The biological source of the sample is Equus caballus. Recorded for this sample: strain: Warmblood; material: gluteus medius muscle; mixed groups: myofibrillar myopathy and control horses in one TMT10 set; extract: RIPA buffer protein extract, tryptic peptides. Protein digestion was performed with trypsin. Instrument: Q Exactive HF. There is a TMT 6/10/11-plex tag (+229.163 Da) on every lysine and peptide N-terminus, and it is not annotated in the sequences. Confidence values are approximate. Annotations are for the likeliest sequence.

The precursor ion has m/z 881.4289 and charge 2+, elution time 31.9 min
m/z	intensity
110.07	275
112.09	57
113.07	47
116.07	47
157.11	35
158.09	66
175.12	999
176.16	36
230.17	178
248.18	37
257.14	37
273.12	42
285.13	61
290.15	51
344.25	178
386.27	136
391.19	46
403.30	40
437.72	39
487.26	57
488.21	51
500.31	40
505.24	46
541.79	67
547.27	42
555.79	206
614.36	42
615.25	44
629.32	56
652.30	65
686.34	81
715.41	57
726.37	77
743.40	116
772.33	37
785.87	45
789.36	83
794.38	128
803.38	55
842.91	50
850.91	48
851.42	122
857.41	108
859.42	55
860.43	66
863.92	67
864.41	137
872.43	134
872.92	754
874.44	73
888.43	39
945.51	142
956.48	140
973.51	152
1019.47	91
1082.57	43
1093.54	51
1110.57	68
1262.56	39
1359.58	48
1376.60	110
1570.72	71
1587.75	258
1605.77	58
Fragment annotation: y1 +R (175.12); y2 +D (290.15); y3 +T (391.19); y4 +N (505.24); y5 +F (652.30); y6 +H (789.36); y7 +V (888.43); y8 +M (1019.47); y10 +NE (1262.56); y11 +N (1376.60); b1 +R (386.27); b2 +N (500.31); b3 +N (614.36); b4 +E (743.40); b5 +M (874.44); b6 +V (973.51); b6^2 (487.26); b7 +H (1110.57); b7^2 (555.79); b8^2 +F (629.32); b9^2 +N (686.34); b11 +TD (1587.75); b11^2 (794.38); y1-H2O (157.11); y1-NH3 (158.09); y2-NH3 (273.12); y4-NH3 (488.21); y6-NH3 (772.33); y11-NH3 (1359.58); b4-NH3 (726.37); b5-NH3 (857.41); b6-NH3 (956.48); b7-NH3 (1093.54); b7-NH3^2 (547.27); b11-NH3 (1570.72); b11-NH3^2 (785.87); a4 (715.41); a6 (945.51); a7 (1082.57); p-H2O^2 (872.43); p-NH3^2 (872.92); internal HF-CO (257.14); internal HF (285.13); imm. H (110.07); imm. R-NH3 (112.09); intact tag (230.17)
Best hit: RNNEMVHFNTDR
Posterior probability: 0.99
PTMs: only the fixed ones
Elemental formula: C70[13C]4H117N24[15N]O23S
Calculated monoisotopic mass: 1760.8579 Da
Mass error: -8.3 ppm
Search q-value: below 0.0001